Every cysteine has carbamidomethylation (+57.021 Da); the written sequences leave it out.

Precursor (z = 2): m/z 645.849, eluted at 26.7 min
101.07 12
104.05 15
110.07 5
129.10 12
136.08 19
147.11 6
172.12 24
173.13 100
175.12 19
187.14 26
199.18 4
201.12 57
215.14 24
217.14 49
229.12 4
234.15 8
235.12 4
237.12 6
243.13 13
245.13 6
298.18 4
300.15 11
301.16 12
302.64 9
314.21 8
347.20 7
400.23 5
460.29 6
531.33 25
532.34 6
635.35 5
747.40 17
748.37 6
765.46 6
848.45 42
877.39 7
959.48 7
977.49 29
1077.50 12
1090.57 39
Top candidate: TVLETTDALATR
ID confidence: secure, 99%
PTMs: none
Elemental formula: C54H95N15O21
Calculated mass: 1289.6827 Da
Backbone bonds with an ion: 8 of 11
From protein: Talin 2 (EmuJ_001166200, A0A068XTY4)
Location: 2014-2025
Order taken from the database: T1-V2, T6-D7, A10-T11
Marked peaks: 173.13 a2, 175.12 y1, 201.12 b2, 215.14 internal LE-CO, 243.13 internal LE, 300.15 internal DAL, 314.21 b3, 347.20 y3, 460.29 y4, 531.33 y5, 747.40 y7, 848.45 y8, 959.48 y9-H2O, 977.49 y9, 1090.57 y10

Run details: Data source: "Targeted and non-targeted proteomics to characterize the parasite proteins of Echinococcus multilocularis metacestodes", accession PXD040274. Organism of origin: Echinococcus multilocularis. Recorded for this sample: material: metacestode vesicle tissue; method: nanoLC C18, Q Exactive, data-dependent label-free. Proteins were proteolysed with trypsin. Fragmentation: HCD.